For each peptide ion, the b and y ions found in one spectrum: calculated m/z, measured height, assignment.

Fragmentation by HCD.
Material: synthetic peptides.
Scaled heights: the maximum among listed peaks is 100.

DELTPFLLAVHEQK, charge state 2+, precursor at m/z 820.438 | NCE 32
1493.763 | 1 <b13>
1395.799 | 2 <y12>
1365.705 | 1 <b12>
1282.715 | 9 <y11>
1181.668 | 95 <y10>
1084.615 | 11 <y9>
1000.535 | 1 <b9>
937.547 | 20 <y8>
929.498 | 1 <b8>
824.462 | 28 <y7>
816.414 | 2 <b7>
711.378 | 28 <y6>
703.330 | 2 <b6>
698.403 | 1 <y12(2+)>
683.356 | 1 <b12(2+)>
641.861 | 11 <y11(2+)>
640.341 | 18 <y5>
591.338 | 41 <y10(2+)>
556.261 | 1 <b5>
542.811 | 4 <y9(2+)>
541.273 | 38 <y4>
469.277 | 1 <y8(2+)>
459.209 | 30 <b4>
412.735 | 1 <y7(2+)>
404.214 | 5 <y3>
358.161 | 44 <b3>
275.171 | 6 <y2>
245.077 | 100 <b2>
147.113 | 3 <y1>

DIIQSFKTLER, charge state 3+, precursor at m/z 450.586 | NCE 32
1008.547 | 9 <y8>
880.489 | 100 <y7>
793.457 | 26 <y6>
646.388 | 33 <y5>
561.319 | 85 <y9(2+)>
518.293 | 52 <y4>
504.777 | 36 <y8(2+)>
440.748 | 29 <y7(2+)>
417.246 | 19 <y3>
323.698 | 10 <y5(2+)>
304.162 | 9 <y2>
229.118 | 24 <b2>
175.119 | 60 <y1>

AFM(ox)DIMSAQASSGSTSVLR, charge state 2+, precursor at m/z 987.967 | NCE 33
1381.674 | 55 <y14>
1250.634 | 99 <y13>
1163.601 | 53 <y12>
1092.564 | 100 <y11>
964.506 | 96 <y10>
893.469 | 86 <y9>
806.437 | 42 <y8>
719.405 | 17 <y7>
594.259 | 15 <b5>
481.175 | 41 <b4>
366.148 | 8 <b3>
288.203 | 27 <y2>
219.113 | 47 <b2>
175.119 | 34 <y1>

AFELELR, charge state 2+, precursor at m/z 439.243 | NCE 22
659.372 | 100 <y5>
530.330 | 38 <y4>
417.246 | 12 <y3>
403.724 | 14 <y6(2+)>
348.155 | 14 <b3>
288.203 | 6 <y2>
219.113 | 41 <b2>
175.119 | 7 <y1>

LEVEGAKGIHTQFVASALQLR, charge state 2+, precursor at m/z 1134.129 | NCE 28
1797.013 | 8 <y17>
1668.954 | 9 <y15>
1580.843 | 9 <b15>
1540.859 | 83 <y14>
1509.806 | 11 <b14>
1483.838 | 17 <y13>
1410.738 | 8 <b13>
1370.754 | 100 <y12>
1263.669 | 8 <b12>
1233.695 | 48 <y11>
1132.647 | 27 <y10>
1034.563 | 27 <b10>
1013.066 | 49 <y19(2+)>
1004.589 | 28 <y9>
963.531 | 22 <y18(2+)>
899.010 | 57 <y17(2+)>
897.504 | 46 <b9>
870.499 | 18 <y16(2+)>
857.520 | 10 <y8>
834.981 | 35 <y15(2+)>
784.420 | 26 <b8>
770.933 | 9 <y14(2+)>
758.452 | 29 <y7>
727.398 | 12 <b7>
687.415 | 19 <y6>
599.304 | 18 <b6>
529.346 | 8 <y4>
471.245 | 9 <b4>
243.134 | 14 <b2>
175.119 | 19 <y1>

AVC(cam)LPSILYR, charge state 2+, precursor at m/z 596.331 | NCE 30
1021.550 | 20 <y8>
861.519 | 17 <y7>
748.435 | 100 <y6>
651.382 | 4 <y5>
564.350 | 1 <y4>
560.813 | 1 <y9(2+)>
541.280 | 1 <b5>
511.279 | 2 <y8(2+)>
451.266 | 3 <y3>
444.228 | 3 <b4>
431.263 | 1 <y7(2+)>
374.721 | 8 <y6(2+)>
338.182 | 2 <y2>
331.143 | 35 <b3>
175.119 | 2 <y1>
171.113 | 7 <b2>

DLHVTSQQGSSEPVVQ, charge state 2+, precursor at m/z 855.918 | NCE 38
1269.571 | 5 <b12>
1140.528 | 1 <b11>
1053.496 | 3 <b10>
966.464 | 5 <b9>
909.442 | 8 <b8>
798.405 | 3 <y15(2+)>
781.384 | 10 <b7>
745.373 | 2 <y7>
653.325 | 7 <b6>
566.293 | 21 <b5>
527.252 | 1 <b10(2+)>
483.736 | 5 <b9(2+)>
465.246 | 40 <b4>
455.225 | 3 <b8(2+)>
442.266 | 16 <y4>
366.177 | 100 <b3>
345.213 | 1 <y3>
246.145 | 62 <y2>
229.118 | 8 <b2>
147.076 | 79 <y1>

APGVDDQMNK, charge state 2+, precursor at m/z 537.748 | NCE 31
1003.451 | 7 <y9>
906.399 | 52 <y8>
849.377 | 9 <y7>
814.340 | 1 <b8>
750.309 | 23 <y6>
635.282 | 9 <y5>
520.255 | 9 <y4>
502.229 | 100 <y9(2+)>
392.196 | 6 <y3>
325.187 | 4 <b4>
261.156 | 11 <y2>
226.119 | 13 <b3>
169.097 | 13 <b2>
147.113 | 13 <y1>